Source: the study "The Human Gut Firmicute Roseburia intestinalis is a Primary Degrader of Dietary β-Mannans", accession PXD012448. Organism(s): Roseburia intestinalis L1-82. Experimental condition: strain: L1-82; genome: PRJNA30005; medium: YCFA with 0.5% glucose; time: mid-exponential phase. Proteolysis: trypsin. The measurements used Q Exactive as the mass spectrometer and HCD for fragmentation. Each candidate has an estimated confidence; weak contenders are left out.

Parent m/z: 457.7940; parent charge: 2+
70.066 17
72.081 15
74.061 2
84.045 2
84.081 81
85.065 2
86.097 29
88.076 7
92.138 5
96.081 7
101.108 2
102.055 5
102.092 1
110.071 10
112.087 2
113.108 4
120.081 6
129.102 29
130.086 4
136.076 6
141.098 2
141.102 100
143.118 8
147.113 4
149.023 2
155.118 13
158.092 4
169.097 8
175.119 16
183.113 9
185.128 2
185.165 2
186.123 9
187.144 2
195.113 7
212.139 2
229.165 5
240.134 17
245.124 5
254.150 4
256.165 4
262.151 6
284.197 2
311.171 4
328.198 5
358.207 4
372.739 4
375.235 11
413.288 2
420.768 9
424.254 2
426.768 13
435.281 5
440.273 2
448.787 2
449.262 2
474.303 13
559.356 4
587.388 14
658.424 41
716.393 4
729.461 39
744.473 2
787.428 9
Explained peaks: 175.119 -> y1, 262.151 -> y2, 375.235 -> y3, 474.303 -> y4, 587.388 -> y5, 658.424 -> y6, 729.461 -> y7, 186.123 -> b1, 328.198 -> b3, 158.092 -> y1-NH3, 245.124 -> y2-NH3, 358.207 -> y3-NH3, 240.134 -> b2-NH3, 311.171 -> b3-NH3, 424.254 -> b4-NH3, 212.139 -> b4-H2O++, 229.165 -> a2, 448.787 -> prec-H2O++, 256.165 -> internal-AAL, 284.197 -> internal-ALV, 72.081 -> Imm-V, 84.081 -> Imm-K-NH3, 86.097 -> Imm-L/I, 101.108 -> Imm-K, 112.087 -> Imm-R-NH3
Candidate peptides:
1) (cam)-KAALVLSR (80%)
2) K(cam)AALVLSR (10%)
Localization is not certain.
Protein match: Pantothenate synthetase (panC, C7GCJ0); Precursor neutral mass: 913.573 Da